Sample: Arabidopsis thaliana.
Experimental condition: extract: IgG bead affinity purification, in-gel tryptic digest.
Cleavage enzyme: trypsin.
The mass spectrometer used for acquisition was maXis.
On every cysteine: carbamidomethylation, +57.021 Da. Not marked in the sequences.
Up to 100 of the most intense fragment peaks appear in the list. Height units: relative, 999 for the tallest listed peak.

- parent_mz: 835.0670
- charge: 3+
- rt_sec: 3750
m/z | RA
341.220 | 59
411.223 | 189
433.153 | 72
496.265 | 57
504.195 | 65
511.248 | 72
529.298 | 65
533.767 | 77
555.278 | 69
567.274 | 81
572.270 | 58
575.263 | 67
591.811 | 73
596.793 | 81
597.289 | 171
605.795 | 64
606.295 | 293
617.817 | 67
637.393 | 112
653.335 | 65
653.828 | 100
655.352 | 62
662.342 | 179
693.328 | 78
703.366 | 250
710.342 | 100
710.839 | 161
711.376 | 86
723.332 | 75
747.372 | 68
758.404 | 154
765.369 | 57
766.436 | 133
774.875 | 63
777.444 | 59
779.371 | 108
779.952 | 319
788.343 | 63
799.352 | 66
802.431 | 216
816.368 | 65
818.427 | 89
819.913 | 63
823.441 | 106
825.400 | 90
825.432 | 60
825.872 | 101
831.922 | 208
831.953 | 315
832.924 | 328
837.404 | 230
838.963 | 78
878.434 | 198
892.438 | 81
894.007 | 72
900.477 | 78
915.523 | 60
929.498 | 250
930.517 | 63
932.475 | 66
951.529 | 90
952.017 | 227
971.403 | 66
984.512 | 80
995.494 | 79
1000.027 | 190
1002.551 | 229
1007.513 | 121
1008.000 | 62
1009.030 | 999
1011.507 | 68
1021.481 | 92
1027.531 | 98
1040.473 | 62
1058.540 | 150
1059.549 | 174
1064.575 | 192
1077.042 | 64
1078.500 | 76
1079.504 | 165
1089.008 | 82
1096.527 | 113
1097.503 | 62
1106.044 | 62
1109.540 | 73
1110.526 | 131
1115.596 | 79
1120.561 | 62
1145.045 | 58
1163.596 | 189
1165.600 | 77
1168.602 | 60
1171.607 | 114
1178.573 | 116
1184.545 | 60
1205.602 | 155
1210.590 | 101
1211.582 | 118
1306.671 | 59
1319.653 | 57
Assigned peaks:
- y3, 411.223
- b9++, 511.248
- y5, 637.393
- b6, 693.328
- b12++, 723.332
- y6, 766.436
- b8, 892.438
- y7, 929.498
- b9, 1021.481
- y8, 1058.540
- y8 isotope, 1059.549
- y17-H2O++, 1079.504
- b18-NH3++, 1089.008
- b18++, 1097.503
- y18++, 1145.045
- b10, 1184.545
- y9, 1205.602
- y10, 1319.653
Proposed peptide: DVIPHMAQEYNFEYELITYK
Certainty: 99%
Not ruled out: n/a
Modifications: none
Theoretical neutral mass: 2502.1777 Da
Share of listed intensity explained: 17%
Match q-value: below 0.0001
Order not shown by the fragments: D1-V2, I3-M6, A7-Q8, Y19-K20